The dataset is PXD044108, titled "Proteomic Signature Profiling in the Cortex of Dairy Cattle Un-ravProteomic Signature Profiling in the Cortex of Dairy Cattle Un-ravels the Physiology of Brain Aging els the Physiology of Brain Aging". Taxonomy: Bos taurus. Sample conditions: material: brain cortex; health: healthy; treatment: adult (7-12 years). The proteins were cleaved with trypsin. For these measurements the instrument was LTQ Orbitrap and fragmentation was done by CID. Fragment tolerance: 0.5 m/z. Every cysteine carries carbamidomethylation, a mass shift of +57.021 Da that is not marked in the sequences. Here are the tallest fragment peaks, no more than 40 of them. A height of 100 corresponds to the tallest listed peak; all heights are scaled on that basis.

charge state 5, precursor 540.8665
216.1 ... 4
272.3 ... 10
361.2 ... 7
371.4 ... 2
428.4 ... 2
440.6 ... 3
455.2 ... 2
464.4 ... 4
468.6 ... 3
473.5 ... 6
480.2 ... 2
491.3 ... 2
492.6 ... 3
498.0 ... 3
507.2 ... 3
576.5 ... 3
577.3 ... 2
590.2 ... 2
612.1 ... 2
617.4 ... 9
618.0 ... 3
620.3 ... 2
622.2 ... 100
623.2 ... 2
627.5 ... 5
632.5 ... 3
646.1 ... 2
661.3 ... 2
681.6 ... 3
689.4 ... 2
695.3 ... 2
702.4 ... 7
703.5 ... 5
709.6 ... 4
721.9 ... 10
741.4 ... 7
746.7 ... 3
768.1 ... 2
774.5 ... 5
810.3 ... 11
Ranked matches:
* SQPSHPSGHHETPPAAPDKNPQNIR via the M+1 peak - 60%
* SQPSHPSGHHETPPAAPDKN[Deamidated]PQNIR - 5%
Neutral mass: 2699.296 Da (M+1 peak)
Fragment ions for the leading candidate: 627.5: y5 | 741.4: y6 +N | 709.6: y13++ | 721.9: y20+++ | 216.1: b2 +SQ | 774.5: b15++ | 810.3: b16++ +A | 617.4: b6-NH3